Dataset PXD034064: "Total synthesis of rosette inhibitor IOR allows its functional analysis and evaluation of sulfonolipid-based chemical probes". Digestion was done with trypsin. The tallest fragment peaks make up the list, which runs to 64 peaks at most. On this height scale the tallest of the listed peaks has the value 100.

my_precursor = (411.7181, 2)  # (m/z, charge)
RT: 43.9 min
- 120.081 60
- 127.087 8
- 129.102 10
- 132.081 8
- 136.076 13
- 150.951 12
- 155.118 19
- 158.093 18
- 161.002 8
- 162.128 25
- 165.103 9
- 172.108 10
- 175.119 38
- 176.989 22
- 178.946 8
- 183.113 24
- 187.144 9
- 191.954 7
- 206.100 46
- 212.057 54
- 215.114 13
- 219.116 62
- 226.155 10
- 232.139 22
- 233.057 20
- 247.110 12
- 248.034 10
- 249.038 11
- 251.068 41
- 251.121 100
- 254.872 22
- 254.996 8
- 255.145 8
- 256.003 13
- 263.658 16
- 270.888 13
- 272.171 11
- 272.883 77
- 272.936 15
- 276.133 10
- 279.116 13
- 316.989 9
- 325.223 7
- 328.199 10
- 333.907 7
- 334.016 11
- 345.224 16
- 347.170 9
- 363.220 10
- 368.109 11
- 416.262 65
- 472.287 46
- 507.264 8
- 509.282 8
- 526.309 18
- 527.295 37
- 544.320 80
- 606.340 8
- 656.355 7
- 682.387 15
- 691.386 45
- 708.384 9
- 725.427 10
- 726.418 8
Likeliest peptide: MFQALGR [firm]
PTMs: none | Matched intensity: 39% | Backbone bonds with an ion: 6 of 6 | Protein: Bifunctional aspartate kinase/homoserine dehydrogenase I (GCM10007049_22320, A0A918UQS6) | Taxon: Echinicola pacifica | Residues whose order the peaks leave open: none
Assigned peaks: 175.119 = y(1) | 232.139 = y(2) | 345.224 = y(3) | 416.262 = y(4) | 544.320 = y(5) | 691.386 = y(6) | 279.116 = b(2) | 158.093 = y(1)-NH3 | 215.114 = y(2)-NH3 | 328.199 = y(3)-NH3 | 527.295 = y(5)-NH3 | 251.121 = a(2) | 347.170 = internal FQA | 120.081 = immonium F